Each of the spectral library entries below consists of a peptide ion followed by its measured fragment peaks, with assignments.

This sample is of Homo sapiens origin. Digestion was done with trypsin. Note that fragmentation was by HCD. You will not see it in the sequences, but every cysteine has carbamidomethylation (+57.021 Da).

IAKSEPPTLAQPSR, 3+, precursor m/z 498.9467
{129.102, 59.0}
{136.075, 55.8}
{157.133, 22.8} a2
{175.119, 28.8} y1
{181.060, 31.4}
{185.128, 17.6} b2
{216.097, 70.2}
{235.129, 12.5} y4-H2O^2
{240.098, 11.9}
{258.108, 13.5}
{265.118, 27.2}
{293.113, 22.0}
{313.678, 12.0} b6^2
{341.218, 9.9}
{342.176, 13.4} y3-NH3
{359.203, 85.9} y3
{373.201, 8.2}
{421.171, 23.6}
{485.263, 20.2}
{485.761, 31.4}
{487.262, 33.9} y4
{494.274, 20.2}
{529.296, 20.6} b5
{545.315, 24.6}
{549.789, 15.0}
{558.298, 100.0} y5
{640.326, 57.0}
{671.382, 37.2} y6
{674.357, 34.6}
{675.360, 34.8}
{695.841, 22.3}
{745.393, 60.5}
{772.429, 21.6} y7
{784.408, 10.3}
{806.439, 23.0} b8-H2O
{824.450, 25.0} b8
{858.477, 27.1}
{859.479, 33.3}
{986.535, 10.1}
{987.538, 22.0}
Conf.: 0.99

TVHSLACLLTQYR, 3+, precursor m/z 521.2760
{110.071, 28.3} imm(H)
{129.102, 13.8}
{133.043, 29.8} imm(C(cam))
{173.128, 34.2} a2
{175.119, 20.0} y1
{187.144, 44.6} int. LT-CO
{201.123, 8.9} b2
{215.139, 11.7} int. LT
{225.098, 4.8} int. HS
{230.113, 7.4} int. TQ
{237.134, 9.5} int. VH
{246.127, 5.4}
{313.684, 8.9}
{321.155, 8.0} y2-NH3
{330.676, 6.3}
{338.182, 22.8} b3
{371.189, 5.2}
{385.186, 4.4} b7^2
{409.219, 3.3} int. HSLA
{425.214, 10.0} b4
{449.215, 3.9} y3-NH3
{466.240, 19.7} y3
{506.300, 5.0}
{538.300, 8.6} b5
{567.288, 100.0} y4
{591.323, 7.6} b6-H2O
{609.334, 27.1} b6
{662.360, 11.2} y5-H2O
{678.356, 13.9}
{680.371, 58.4} y5
{725.361, 10.1}
{769.364, 29.8} b7
{791.436, 6.0}
{793.455, 13.6} y6
{813.398, 3.6}
{843.418, 4.1}
{882.448, 8.8} b8
{950.451, 5.6}
{1027.593, 6.1}
{1279.616, 3.3}
Conf.: 0.99

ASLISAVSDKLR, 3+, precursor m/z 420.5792
{129.101, 36.9}
{131.081, 43.9} a2
{159.075, 34.5} b2
{167.080, 44.7}
{173.127, 42.9} int. SL-CO
{199.179, 39.7}
{201.122, 35.5} int. SL
{215.138, 17.6}
{229.117, 11.9}
{254.148, 25.0} b3-H2O
{274.118, 14.0}
{294.179, 32.6}
{309.680, 7.2} y5^2
{336.699, 9.2}
{359.214, 16.7} y6^2
{393.240, 10.0}
{394.732, 14.0} y7^2
{416.295, 18.6} y3
{438.248, 55.4} y8^2
{469.253, 10.8}
{494.790, 24.3} y9^2
{531.321, 11.8} y4
{539.826, 27.3}
{567.289, 27.1}
{589.368, 7.9}
{596.369, 7.7}
{618.353, 65.1} y5
{651.884, 2.9}
{660.889, 7.0}
{669.368, 6.5}
{672.389, 4.8}
{717.421, 41.1} y6
{727.318, 52.1}
{785.473, 8.3}
{788.457, 31.0} y7
{858.464, 3.9} y8-NH3
{875.489, 100.0} y8
{932.542, 2.9}
{988.573, 11.4} y9
{1078.645, 3.3}
Conf.: 0.99

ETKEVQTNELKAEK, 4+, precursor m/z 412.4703
{129.102, 100.0} y1-H2O
{130.086, 26.4} y1-NH3
{136.076, 12.3}
{140.070, 20.9}
{147.113, 42.9} y1
{185.092, 19.5}
{213.087, 12.7} b2-H2O
{216.098, 10.4} int. TN
{246.181, 10.4}
{262.147, 18.0}
{271.152, 14.7}
{280.632, 13.6}
{327.129, 5.8}
{341.182, 12.1} b3-H2O
{347.192, 24.4} y3
{394.213, 8.5}
{394.706, 13.0}
{403.219, 54.0}
{403.713, 43.4}
{452.214, 20.2}
{466.756, 18.9} y8^2
{470.224, 55.1} b4-H2O
{475.287, 14.8} y4
{513.269, 13.4}
{522.273, 29.4} y9-NH3^2
{569.293, 19.7} b5-H2O
{588.372, 16.1} y5
{594.335, 24.3}
{627.324, 2.1}
{627.825, 2.2}
{660.311, 2.4}
{695.382, 7.7}
{699.402, 4.0} y6-H2O
{717.413, 11.6} y6
{768.390, 2.8}
{814.434, 2.5} y7-NH3
{831.453, 6.3} y7
{842.429, 3.8}
{897.433, 3.7}
{932.503, 3.8} y8
Conf.: 0.99